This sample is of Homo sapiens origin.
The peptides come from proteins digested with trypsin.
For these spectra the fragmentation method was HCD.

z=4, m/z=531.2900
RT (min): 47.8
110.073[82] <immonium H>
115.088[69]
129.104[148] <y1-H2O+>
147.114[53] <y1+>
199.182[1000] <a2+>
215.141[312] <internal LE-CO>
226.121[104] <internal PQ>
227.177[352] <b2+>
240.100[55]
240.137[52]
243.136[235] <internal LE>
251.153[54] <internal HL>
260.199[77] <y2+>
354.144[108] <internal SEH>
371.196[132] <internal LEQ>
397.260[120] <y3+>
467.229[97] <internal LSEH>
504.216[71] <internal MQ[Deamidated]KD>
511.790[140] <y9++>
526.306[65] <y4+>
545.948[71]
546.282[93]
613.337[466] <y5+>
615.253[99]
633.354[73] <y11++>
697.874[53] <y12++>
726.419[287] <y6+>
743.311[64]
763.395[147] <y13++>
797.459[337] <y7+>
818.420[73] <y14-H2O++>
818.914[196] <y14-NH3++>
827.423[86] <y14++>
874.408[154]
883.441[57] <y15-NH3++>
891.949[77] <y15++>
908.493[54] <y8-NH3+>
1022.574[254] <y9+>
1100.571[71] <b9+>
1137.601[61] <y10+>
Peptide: LILEQMQ[Deamidated]KDPQALSEHLK
ID confidence: confident
Close rivals: none
Modifications: deamidation on Q7; Chemical formula: C93H156N24O30S; Precursor mass error: +8.0 ppm; Protein match: Stress-induced-phosphoprotein 1 (STIP1, P31948); Protein's organism: Homo sapiens; Order not fixed by the main ion series: P10-Q11